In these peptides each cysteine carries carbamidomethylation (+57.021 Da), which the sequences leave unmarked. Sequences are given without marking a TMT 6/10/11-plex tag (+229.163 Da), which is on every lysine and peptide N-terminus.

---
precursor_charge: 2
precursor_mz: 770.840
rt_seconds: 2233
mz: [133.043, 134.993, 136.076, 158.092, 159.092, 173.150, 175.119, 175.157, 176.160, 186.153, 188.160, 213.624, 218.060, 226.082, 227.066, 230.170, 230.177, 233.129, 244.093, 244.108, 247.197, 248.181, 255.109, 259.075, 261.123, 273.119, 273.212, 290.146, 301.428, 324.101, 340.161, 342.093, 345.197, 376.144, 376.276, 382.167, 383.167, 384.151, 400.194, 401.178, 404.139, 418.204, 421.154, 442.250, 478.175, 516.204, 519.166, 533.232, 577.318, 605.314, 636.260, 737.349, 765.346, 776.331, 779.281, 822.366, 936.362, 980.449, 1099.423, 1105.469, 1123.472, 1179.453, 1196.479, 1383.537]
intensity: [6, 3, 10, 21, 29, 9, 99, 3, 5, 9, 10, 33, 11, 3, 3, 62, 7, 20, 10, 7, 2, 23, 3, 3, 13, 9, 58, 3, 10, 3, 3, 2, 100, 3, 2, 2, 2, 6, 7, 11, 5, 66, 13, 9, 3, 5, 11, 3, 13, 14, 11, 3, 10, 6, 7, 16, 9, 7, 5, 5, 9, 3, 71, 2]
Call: DPYCGWDQDR
Reliability: 0.99
Modifications: only the fixed ones; Share of listed intensity explained: 76%; Cleavages seen: 9 of 9; Source protein: Semaphorin-7A (Sema7a, Q9QUR8); Measured neutral mass: 1539.665 Da; Residues the ladder does not order: none
Peak labels: b1+ 345.197, y1+ 175.119, y9+ 1196.479, y3+ 418.204, intact tag 230.170, Imm-W 159.092, y1-NH3+ 158.092, internal-PY-CO 233.129, b5+ 822.366, b3+ 605.314, internal-PY 261.123, a3+ 577.318, internal-PYC 421.154, internal-CGWD 519.166, y3-NH3+ 401.178, internal-CG 218.060, b4+ 765.346, internal-DQ 244.093, Imm-Y 136.076, y2-NH3+ 273.119, b7+ 1123.472, b2+ 442.250, y7+ 936.362, internal-GW 244.108, internal-PYCGWD 779.281, y3-H2O+ 400.194, y6+ 776.331, Imm-C(cam) 133.043, y8+ 1099.423, internal-CGW 404.139, y4-NH3+ 516.204, b7-H2O+ 1105.469, a4+ 737.349, y2+ 290.146, y9-NH3+ 1179.453, y4+ 533.232, internal-PYCG 478.175, internal-YC 324.101

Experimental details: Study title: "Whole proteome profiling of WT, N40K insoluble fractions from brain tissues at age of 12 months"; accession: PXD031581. Species: Mus musculus. Experimental condition: run type: fraction series; material: hippocampus; time: 12 months of age; extract: RIPA-insoluble fraction (8 M urea, 2% SDS); tmt mix: wild type and N40K transgenic; fraction: 25. The protein sample was treated with trypsin for digestion. Note that the data were acquired on Q Exactive HF with HCD fragmentation.